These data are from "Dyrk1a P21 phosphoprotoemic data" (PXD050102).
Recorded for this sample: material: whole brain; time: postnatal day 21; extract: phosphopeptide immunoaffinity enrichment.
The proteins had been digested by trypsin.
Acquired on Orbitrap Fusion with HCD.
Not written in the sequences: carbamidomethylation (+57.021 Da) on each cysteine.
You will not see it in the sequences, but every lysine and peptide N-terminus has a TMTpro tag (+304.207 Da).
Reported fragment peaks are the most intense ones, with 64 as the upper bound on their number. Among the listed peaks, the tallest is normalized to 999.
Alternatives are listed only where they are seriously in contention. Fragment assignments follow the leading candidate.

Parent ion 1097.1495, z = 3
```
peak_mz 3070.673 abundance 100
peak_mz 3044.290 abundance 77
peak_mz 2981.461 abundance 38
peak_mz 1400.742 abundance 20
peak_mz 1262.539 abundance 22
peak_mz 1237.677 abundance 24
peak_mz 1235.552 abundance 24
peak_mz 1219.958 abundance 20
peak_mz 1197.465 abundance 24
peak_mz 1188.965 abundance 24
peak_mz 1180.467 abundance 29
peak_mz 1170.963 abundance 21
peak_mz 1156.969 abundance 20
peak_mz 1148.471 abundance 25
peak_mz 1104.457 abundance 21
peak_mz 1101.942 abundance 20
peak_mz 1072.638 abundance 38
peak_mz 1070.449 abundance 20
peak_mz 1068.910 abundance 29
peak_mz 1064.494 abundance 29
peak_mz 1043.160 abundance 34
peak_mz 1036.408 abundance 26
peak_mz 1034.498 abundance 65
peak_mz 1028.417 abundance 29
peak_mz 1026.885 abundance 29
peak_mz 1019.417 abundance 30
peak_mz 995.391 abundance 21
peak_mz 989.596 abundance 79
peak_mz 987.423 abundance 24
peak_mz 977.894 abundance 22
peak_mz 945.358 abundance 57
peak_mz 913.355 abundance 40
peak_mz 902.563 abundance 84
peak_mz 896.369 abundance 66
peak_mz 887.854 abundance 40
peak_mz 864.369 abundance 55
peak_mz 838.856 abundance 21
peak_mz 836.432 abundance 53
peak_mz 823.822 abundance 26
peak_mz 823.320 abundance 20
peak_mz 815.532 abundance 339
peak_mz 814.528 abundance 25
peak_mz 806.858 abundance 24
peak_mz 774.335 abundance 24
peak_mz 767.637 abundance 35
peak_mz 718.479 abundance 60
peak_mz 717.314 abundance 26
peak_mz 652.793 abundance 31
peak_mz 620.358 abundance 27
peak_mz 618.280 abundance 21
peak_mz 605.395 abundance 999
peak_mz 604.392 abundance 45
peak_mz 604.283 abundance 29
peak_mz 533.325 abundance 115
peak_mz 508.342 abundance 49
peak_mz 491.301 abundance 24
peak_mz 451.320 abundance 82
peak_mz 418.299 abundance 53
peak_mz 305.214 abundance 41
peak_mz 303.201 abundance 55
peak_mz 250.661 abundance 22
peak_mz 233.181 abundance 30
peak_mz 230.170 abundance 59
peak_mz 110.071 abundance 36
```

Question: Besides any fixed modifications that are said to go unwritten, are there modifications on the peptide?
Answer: Yes. Modification entry: oxidation on M6, phosphorylation on S9 and oxidation on M16.

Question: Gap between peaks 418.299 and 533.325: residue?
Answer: Here the gap is 115.026, a match for aspartate (D) with its residue mass of 115.027.

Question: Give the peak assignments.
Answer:
- y_1 +K, 451.320
- y_2 +G, 508.342
- y_3 +P, 605.395
- y_3²⁺, 303.201
- y_4 +L, 718.479
- y_5 +P, 815.532
- y_6 +S, 902.563
- y_7 +S, 989.596
- y_9 +TM(+15.99), 1237.677
- y_10 +Y, 1400.742
- b_1 +L, 418.299
- b_2 +D, 533.325
- b_3 +S, 620.358
- b_5 +SE, 836.432
- b_8 +M(+15.99)DH, 1235.552
- b_8²⁺, 618.280
- b_11²⁺ +S(+79.97)EN, 823.320
- b_13²⁺ +ED, 945.358
- b_14²⁺ +Y, 1026.885
- y_8-CH4SO, 1072.638
- b_7-CH4SO, 1034.498
- b_9-H3PO4²⁺, 652.793
- b_10-H3PO4²⁺, 717.314
- b_11-H3PO4²⁺, 774.335
- b_12-H3PO4²⁺, 838.856
- b_13-H3PO4²⁺, 896.369
- b_14-H3PO4²⁺, 977.894
- b_15-H3PO4²⁺, 1028.417
- b_15-NH3²⁺, 1068.910
- b_16-H3PO4²⁺, 1101.942
- b_18-H3PO4²⁺, 1188.965
- parent-H3PO4³⁺, 1064.494
- Imm-H, 110.071
- intact tag, 305.214
- b_11²⁺ iso1, 823.822

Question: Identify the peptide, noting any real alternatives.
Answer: LDSSEM(+15.99)DHS(+79.97)ENEDYTM(+15.99)SSPLPGK, probability 0.99

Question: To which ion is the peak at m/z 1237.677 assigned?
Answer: m/z 1237.677, ion y_9, the last 9 residues (TMSSPLPGK), charge 1+.

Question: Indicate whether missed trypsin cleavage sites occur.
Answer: Missed sites: 0.

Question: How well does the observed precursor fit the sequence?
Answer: Computed m/z 1097.1518, giving -2.1 ppm error.

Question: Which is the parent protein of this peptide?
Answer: Sister chromatid cohesion protein PDS5 homolog B (Pds5b, Q4VA53), residues 1174 to 1196.